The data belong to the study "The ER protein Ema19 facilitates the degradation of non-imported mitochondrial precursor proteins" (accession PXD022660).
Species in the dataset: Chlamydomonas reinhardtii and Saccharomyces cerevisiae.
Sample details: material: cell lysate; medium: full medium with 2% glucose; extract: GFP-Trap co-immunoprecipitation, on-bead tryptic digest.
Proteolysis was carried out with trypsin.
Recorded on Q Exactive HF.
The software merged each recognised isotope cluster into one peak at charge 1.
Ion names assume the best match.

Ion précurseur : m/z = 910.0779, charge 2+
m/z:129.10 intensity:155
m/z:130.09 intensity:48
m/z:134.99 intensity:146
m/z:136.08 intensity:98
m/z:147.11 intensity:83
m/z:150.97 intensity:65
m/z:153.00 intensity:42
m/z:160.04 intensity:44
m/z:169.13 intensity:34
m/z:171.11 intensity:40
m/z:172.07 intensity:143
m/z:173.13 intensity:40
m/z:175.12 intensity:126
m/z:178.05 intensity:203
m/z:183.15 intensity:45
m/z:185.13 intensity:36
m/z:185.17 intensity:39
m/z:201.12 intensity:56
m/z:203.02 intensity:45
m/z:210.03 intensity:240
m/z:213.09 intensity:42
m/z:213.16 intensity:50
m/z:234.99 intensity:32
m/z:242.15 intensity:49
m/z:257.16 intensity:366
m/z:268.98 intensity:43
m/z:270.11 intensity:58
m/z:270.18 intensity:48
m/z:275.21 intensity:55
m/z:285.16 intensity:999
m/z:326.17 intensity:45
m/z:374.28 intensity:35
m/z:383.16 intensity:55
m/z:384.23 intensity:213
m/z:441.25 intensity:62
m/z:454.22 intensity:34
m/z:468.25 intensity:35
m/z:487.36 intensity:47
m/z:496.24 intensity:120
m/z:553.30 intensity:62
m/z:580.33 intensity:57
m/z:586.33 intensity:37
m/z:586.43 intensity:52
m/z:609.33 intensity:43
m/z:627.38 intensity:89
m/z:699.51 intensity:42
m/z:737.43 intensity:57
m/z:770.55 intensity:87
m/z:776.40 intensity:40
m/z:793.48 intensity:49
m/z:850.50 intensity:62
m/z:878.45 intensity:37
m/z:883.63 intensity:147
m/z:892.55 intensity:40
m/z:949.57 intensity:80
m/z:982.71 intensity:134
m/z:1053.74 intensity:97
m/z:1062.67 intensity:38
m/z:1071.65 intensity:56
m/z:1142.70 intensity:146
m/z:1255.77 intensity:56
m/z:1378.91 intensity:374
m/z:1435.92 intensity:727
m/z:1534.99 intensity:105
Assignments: y1-H2O at 129.10, y1-NH3 at 130.09, y1 at 147.11, internal AV at 171.11, b2 at 172.07, internal AI at 185.13, internal IV-CO at 185.17, internal PD at 213.09, internal IV at 213.16, a3 at 257.16, internal GPD at 270.11, internal IVG at 270.18, y2 at 275.21, b3 at 285.16, internal PDL at 326.17, y3 at 374.28, b4 at 384.23, b5 at 441.25, y4 at 487.36, y5 at 586.43, y6 at 699.51, y7 at 770.55, y8 at 883.63, y9 at 982.71, y10 at 1053.74, y13 at 1378.91, y14 at 1435.92, y15 at 1534.99
Sequences that fit: {"[Carbamyl]-GAIVGPDLAVLALVIVKK": "90%"}
PTMs: carbamylation on the N-terminus
Formula: C85H151N21O22
Matched intensity: 63%
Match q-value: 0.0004
Source protein: Small ribosomal subunit protein eS6A (RPS6A, P0CX37)
Location: 99-116
Order taken from the database: G1-A2, P6-L8